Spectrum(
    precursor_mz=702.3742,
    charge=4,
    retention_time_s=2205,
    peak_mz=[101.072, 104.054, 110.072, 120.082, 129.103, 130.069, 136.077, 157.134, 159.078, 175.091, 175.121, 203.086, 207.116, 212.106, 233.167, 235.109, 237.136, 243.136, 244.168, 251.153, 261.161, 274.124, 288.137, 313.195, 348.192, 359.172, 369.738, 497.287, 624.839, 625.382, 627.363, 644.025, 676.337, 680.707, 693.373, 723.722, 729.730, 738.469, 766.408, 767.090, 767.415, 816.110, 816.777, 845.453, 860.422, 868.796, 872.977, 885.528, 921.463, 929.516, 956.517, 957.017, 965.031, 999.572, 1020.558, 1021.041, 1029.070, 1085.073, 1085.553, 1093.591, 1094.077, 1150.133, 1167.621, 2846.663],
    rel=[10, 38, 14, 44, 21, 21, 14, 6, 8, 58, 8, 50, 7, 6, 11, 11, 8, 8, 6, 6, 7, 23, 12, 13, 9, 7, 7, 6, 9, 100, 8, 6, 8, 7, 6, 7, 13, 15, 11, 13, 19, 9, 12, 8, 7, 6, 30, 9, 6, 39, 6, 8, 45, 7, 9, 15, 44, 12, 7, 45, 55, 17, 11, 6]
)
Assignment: MAASFLEQALGRPGTNYNFLPQRPK - 99%
Modifications: none | Molecular formula: C126H196N36O35S | Calculated mass: 2805.4385 Da | Precursor error: +10.4 ppm | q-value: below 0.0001 | Source protein: Peptidase U32 (C3Y92_04625, A0A4P6HID1) | Precursor neutral mass: 2805.468 Da | Order not fixed by the main ion series: M1-A2, G11-R12, P13-Y17, P21-R23, P24-K25
Fragment ions: 244.17 = y(2) | 625.38 = y(5) | 313.20 = y(5)^2 | 738.47 = y(6) | 369.74 = y(6)^2 | 885.53 = y(7) | 999.57 = y(8) | 766.41 = y(13)^2 | 872.98 = y(15)^2 | 929.52 = y(16)^2 | 965.03 = y(17)^2 | 1029.07 = y(18)^2 | 1093.59 = y(19)^2 | 1150.13 = y(20)^2 | 767.09 = y(20)^3 | 816.11 = y(21)^3 | 868.80 = y(23)^3 | 203.09 = b(2) | 274.12 = b(3) | 129.10 = y(1)-H2O | 956.52 = y(17)-NH3^2 | 1020.56 = y(18)-NH3^2 | 1085.07 = y(19)-NH3^2 | 175.09 = a(2) | 159.08 = internal-AS | 207.12 = internal-SF-CO | 233.17 = internal-FL-CO | 235.11 = internal-SF | 243.14 = internal-LE | 261.16 = internal-FL | 348.19 = internal-SFL | 101.07 = imm. Q | 104.05 = imm. M | 120.08 = imm. F | 136.08 = imm. Y | 957.02 = y(17)-NH3^2 iso1

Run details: Conditions of this sample: material: cells; genotype: wild type; treatment: electron donor: methanol; dose: 20 mM; medium: sulfate basal medium with cobalt and vitamin B12; time: mid-exponential phase. The digesting enzyme was trypsin. Spectra were acquired by HCD fragmentation; the instrument was Orbitrap Exploris 480.